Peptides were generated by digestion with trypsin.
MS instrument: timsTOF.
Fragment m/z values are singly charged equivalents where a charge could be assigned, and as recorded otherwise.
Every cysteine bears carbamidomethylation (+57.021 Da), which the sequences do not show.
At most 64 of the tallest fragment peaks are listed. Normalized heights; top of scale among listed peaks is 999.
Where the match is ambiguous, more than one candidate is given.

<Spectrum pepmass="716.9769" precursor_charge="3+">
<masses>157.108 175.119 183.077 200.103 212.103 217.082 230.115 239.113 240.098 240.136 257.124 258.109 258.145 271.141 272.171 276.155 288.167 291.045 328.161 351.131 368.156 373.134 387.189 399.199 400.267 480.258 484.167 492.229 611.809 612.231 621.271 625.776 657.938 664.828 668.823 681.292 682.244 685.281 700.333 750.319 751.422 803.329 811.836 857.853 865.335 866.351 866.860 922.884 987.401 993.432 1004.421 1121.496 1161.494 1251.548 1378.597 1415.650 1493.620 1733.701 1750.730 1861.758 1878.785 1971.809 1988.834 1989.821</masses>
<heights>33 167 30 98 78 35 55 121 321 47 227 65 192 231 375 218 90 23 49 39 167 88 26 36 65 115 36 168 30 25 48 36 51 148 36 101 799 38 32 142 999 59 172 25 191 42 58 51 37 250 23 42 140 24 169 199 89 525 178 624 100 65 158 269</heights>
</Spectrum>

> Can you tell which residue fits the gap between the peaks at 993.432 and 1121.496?
The gap equals 128.064 and corresponds to glutamine (Q), which has a residue mass of 128.059.

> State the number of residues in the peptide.
Its length is 18 residues.

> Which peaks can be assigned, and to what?
276.155 y2 +EK | 492.229 y4 +SE | 621.271 y5 +E | 750.319 y6 +E | 865.335 y7 +D | 993.432 y8 +K | 1121.496 y9 +Q | 625.776 y10^2 +E | 1378.597 y11 +Q | 1493.620 y12 +D | 811.836 y13^2 +E | 1750.730 y14 +Q | 1878.785 y15 +Q | 271.141 b3 +AAQ | 399.199 b4 +Q | 258.145 y2-18 | 387.189 y3-18 | 681.292 y11-17^2 | 803.329 y13-17^2 | 1733.701 y14-17 | 866.860 y14-18^2 | 1861.758 y15-17 | 1988.834 y16-18 | 1989.821 y16-17 | 200.103 internal-AQ | 217.082 internal-ES | 230.115 internal-QE-28 | 240.098 internal-QE-18 | 257.124 internal-QQ | 258.109 internal-QE | 328.161 internal-AQQ | 373.134 internal-QED

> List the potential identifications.
AAQQQEDQEQKDEESEEK (prob. 0.99)

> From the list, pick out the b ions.
b3 and b4.